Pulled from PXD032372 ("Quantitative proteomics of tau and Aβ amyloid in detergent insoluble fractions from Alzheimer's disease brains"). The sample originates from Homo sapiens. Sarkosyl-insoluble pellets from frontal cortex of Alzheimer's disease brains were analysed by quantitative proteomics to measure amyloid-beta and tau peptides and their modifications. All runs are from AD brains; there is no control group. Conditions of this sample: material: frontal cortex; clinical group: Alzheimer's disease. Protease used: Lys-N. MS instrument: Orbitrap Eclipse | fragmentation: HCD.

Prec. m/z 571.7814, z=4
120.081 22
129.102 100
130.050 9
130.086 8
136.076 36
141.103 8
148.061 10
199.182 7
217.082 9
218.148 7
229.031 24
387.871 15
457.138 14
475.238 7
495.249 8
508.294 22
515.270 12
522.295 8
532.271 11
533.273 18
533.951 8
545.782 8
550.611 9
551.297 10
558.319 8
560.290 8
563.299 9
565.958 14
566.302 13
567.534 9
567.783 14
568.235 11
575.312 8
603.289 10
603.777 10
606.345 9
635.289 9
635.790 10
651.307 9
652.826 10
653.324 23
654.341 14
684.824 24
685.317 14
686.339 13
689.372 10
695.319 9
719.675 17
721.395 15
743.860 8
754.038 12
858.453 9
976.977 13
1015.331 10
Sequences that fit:
- KSHRGMTPAEAEMHFLENAK - 0.90
Chemical formula: C97H154N30O30S2 | Explained intensity: 34% | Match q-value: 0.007 | Order not shown by the fragments: K1-T7, A9-E12, F15-E17, A19-K20
Peak labels:
y2+: 218.148
y6+: 721.395
y7+: 858.453
y8++: 495.249
y12++: 695.319
y13++: 743.860
b17++: 976.977
y1-H2O+: 129.102
y1-NH3+: 130.086
y11-NH3++: 651.307
y12-H2O++: 686.339
b9-NH3++: 475.238
parent-NH3++++: 567.534
Imm-F: 120.081
parent-NH3++++ isotope: 567.783